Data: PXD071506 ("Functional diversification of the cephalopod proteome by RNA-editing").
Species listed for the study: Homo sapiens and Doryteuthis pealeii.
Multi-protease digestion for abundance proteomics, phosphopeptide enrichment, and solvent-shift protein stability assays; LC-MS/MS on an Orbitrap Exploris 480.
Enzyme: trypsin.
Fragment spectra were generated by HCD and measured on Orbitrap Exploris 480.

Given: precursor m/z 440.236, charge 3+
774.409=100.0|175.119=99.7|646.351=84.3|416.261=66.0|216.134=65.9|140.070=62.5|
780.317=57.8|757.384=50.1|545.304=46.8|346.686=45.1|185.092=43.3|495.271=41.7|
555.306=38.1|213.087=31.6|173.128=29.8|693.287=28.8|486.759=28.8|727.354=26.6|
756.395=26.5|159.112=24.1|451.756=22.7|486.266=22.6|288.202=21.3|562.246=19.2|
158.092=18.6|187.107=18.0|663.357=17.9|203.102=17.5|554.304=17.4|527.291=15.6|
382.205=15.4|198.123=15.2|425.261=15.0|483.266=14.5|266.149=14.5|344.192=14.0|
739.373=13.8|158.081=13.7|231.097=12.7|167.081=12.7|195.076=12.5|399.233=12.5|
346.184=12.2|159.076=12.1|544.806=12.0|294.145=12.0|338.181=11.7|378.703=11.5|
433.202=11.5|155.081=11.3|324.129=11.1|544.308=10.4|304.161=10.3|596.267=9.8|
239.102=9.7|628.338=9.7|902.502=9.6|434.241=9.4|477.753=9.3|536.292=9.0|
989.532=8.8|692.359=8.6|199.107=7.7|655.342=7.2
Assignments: 175.119 = y1, 288.202 = y2, 416.261 = y3, 646.351 = y5, 902.502 = y7, 451.756 = y7^2, 989.532 = y8, 495.271 = y8^2, 544.806 = y9^2, 231.097 = b2, 158.092 = y1-NH3, 399.233 = y3-NH3, 527.291 = y4-H2O, 628.338 = y5-H2O, 486.266 = y8-H2O^2, 486.759 = y8-NH3^2, 536.292 = y9-NH3^2, 213.087 = b2-H2O, 655.342 = b6-H2O, 203.102 = a2, 159.112 = int VS-CO, 187.107 = int VS, 198.123 = int SK-H2O, 216.134 = int SK, 344.192 = int SKQ
Candidate: ETVSKQTEQIR
Est. probability: 0.99
Mods: none; Molecular formula: C54H95N17O21; Theoretical neutral mass: 1317.6888 Da; Share of listed intensity explained: 44%; Backbone bonds with an ion: 7 of 10; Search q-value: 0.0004; Precursor neutral mass: 1317.686 Da